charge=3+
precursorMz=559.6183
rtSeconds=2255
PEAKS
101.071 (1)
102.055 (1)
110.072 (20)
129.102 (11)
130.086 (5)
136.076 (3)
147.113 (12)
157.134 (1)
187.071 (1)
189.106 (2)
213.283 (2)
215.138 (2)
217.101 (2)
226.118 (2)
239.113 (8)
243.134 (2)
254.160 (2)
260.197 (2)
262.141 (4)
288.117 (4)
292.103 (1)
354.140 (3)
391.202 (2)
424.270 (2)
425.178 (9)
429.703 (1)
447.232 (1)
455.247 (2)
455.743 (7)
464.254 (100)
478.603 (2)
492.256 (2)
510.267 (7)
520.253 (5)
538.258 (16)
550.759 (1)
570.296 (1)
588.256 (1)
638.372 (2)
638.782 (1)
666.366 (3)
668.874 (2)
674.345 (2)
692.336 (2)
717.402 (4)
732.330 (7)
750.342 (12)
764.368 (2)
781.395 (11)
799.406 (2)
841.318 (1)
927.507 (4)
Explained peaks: {"147.113": "y1+", "262.141": "y2+", "674.345": "y6+", "927.507": "y8+", "464.254": "y8++", "570.296": "y10++", "239.113": "b2+", "354.140": "b3+", "425.178": "b4+", "538.258": "b5+", "750.342": "b7+", "129.102": "y1-H2O+", "130.086": "y1-NH3+", "455.247": "y8-H2O++", "455.743": "y8-NH3++", "520.253": "b5-H2O+", "732.330": "b7-H2O+", "510.267": "a5+", "187.071": "internal-DA", "254.160": "internal-PR", "288.117": "internal-TDA", "666.366": "internal-PRAVNQ", "101.071": "immonium Q", "110.072": "immonium H"}
First choice: HTDAIPDPRAVNQDK (prob. 0.99)
Elemental formula: C70H113N23O25
Precursor mass error: +3.1 ppm
Share of listed intensity explained: 80%
Backbone bonds with an ion: 8 of 14
Source protein: Sarcoplasmic/endoplasmic reticulum calcium ATPase 3 (Atp2a3, Q64518)
Taxon: Mus musculus
Observed mass: 1675.833 Da

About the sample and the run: The sample was prepared from Mus musculus. Sample conditions: strain: C57BL/10J; extract: SDS lysate, MED FASP LysC and trypsin digest. Cleaved with trypsin. The fragmentation method was HCD, and the measurements were made on Q Exactive HF.